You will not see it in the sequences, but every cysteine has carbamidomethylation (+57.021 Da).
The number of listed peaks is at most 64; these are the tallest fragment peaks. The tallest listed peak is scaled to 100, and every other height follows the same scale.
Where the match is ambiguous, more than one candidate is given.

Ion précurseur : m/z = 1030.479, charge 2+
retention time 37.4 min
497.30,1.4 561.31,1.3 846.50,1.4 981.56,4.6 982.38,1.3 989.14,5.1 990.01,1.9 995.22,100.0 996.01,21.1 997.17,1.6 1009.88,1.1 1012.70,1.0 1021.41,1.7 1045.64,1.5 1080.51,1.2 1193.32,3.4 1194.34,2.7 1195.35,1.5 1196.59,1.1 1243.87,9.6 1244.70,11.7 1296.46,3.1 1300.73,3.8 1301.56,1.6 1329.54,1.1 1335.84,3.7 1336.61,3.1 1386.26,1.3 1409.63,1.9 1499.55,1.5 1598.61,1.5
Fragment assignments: 1296.46 y12 | 1499.55 b13 | 1598.61 b14
Top hit: MFNEELTDSFDGIVDISK, 90%
PTMs: none; Elemental formula: C90H138N20O33S; Theoretical neutral mass: 2058.9456 Da; Share of listed intensity explained: 3%; Bond coverage: 3 of 17; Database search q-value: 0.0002; Neutral mass: 2058.943 Da

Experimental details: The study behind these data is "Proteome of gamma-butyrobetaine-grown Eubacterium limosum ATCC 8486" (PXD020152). Sample source (organism): Eubacterium limosum. Proteome of Eubacterium limosum grown on gamma-butyrobetaine to identify enzymes for its demethylation. Four biological replicate cultures were analyzed; comparison to lactate-grown cells comes from earlier datasets. Recorded for this sample: strain: ATCC 8486; genome: CP019962.1; material: cells; treatment: gamma-butyrobetaine as growth substrate; dose: 50 mM; medium: defined anaerobic low salt medium. Cleavage enzyme: trypsin. The experiment used Orbitrap Fusion as its mass spectrometer. Expect fragment mass errors of up to 0.5 m/z.